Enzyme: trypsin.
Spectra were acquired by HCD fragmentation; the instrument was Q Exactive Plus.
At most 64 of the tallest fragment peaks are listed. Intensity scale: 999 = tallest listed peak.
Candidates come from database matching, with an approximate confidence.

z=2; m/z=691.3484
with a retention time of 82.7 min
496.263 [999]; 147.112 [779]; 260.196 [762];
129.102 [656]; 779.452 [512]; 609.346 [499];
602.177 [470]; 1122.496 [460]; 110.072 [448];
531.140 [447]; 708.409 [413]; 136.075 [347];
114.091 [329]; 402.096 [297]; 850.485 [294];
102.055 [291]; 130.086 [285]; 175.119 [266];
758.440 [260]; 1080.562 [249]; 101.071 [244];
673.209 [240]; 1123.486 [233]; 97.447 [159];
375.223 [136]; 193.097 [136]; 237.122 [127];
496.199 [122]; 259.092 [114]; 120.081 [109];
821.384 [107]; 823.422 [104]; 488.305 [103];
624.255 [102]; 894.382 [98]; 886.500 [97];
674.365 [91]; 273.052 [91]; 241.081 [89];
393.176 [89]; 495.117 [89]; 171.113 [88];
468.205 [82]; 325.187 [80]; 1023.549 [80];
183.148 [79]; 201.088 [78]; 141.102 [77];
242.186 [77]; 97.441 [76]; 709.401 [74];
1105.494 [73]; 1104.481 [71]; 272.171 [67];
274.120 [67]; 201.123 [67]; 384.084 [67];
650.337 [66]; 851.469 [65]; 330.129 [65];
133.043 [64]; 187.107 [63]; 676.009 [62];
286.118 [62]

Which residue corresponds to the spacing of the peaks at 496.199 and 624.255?
Observed difference: 128.056. Matching residue: glutamine (Q). Residue mass: 128.059.

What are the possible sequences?
(+42.01)-VC(+57.02)GHQGNVLDIK (confidence 90%)

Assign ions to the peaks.
  147.112 y1
  260.196 y2
  375.223 y3
  488.305 y4
  758.440 y7
  886.500 y8
  1023.549 y9
  1080.562 y10
  496.199 b4
  624.255 b5
  894.382 b8
  1122.496 b10
  129.102 y1-H2O
  130.086 y1-NH3
  242.186 y2-H2O
  1104.481 b10-H2O
  114.091 a1
  274.120 a2
  468.205 a4
  101.071 immonium Q
  110.072 immonium H
  133.043 immonium C(cam)
  1105.494 b10-H2O M+1